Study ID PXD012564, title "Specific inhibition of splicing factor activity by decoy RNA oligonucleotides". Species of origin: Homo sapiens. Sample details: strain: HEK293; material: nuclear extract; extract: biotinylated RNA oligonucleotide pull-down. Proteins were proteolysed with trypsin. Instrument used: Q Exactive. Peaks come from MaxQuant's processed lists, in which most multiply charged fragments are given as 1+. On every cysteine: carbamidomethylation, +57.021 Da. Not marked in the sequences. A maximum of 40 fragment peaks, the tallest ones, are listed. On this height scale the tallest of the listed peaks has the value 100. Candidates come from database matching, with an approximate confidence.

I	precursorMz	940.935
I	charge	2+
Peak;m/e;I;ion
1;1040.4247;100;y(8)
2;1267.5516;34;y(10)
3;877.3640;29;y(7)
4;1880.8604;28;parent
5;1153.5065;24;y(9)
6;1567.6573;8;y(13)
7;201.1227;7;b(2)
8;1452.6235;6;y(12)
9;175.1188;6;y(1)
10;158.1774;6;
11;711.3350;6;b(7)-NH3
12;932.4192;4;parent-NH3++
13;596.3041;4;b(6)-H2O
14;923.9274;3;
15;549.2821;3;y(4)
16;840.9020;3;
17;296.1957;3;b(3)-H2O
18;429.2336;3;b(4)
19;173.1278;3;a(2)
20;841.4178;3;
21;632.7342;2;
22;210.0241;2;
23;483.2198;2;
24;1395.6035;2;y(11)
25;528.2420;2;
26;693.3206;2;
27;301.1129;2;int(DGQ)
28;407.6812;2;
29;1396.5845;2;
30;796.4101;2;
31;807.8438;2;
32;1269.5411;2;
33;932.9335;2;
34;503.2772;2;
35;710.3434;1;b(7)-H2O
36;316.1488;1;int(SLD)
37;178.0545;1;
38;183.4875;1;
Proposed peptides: {"LSLDGQNIYN[Ammonia-loss]ACCTLR": "likely, 75%"}
Measured neutral mass: 1879.855 Da